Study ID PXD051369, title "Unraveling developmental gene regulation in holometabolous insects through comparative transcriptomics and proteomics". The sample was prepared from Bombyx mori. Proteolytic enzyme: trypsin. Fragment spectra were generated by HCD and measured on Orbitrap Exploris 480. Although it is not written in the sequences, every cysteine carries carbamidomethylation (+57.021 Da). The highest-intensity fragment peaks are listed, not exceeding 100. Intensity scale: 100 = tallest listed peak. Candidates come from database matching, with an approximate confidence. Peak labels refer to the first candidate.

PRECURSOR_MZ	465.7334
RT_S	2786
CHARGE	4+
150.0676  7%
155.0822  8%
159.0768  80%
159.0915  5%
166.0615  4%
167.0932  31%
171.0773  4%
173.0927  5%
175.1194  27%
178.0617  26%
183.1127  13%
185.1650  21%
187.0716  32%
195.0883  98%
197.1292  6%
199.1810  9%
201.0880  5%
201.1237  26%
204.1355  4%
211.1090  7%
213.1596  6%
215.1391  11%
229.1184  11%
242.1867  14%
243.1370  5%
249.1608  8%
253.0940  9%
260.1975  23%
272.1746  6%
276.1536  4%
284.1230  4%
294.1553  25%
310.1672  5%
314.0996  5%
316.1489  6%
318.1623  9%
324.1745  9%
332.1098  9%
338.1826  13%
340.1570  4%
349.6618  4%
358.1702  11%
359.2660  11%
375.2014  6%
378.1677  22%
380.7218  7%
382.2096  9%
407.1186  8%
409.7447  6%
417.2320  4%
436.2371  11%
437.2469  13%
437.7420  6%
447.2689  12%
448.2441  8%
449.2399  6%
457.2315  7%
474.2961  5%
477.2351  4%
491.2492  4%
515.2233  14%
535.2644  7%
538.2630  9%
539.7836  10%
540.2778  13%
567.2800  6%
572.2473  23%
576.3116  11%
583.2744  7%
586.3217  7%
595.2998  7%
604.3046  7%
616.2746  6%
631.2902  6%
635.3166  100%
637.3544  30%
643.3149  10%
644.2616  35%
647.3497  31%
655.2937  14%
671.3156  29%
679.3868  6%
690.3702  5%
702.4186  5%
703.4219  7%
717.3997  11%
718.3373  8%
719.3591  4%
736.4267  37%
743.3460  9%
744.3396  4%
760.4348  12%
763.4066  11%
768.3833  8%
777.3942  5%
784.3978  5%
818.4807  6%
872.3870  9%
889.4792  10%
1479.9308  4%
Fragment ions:
159.0768,a2
644.2616,b6
187.0716,b2
647.3497,y6
175.1194,y1
515.2233,b5
760.4348,y7
447.2689,y4
436.2371,y8-H2O²⁺
576.3116,y5
889.4792,y8
743.3460,b7
324.1745,y6²⁺
872.3870,b8
457.2315,int(EVEV)
380.7218,y7²⁺
616.2746,a6
449.2399,y12³⁺
Suggested sequence: GERGDEVEVEIAESGKR
Probability: 0.99
Mods: none
Elemental formula: C75H126N24O31
Monoisotopic mass: 1858.9021 Da
Precursor mass error: +1.3 ppm
Cleavages seen: 11 of 16
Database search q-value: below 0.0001
Neutral mass: 1858.904 Da
Probably mixed in: GHVYDVLK (2+), giving b2 195.0883, y2 260.1975, b3 294.1553, y3 359.2660, y4 474.2961, b5 572.2473, y5 637.3544, b6 671.3156, y6 736.4267, b7 784.3978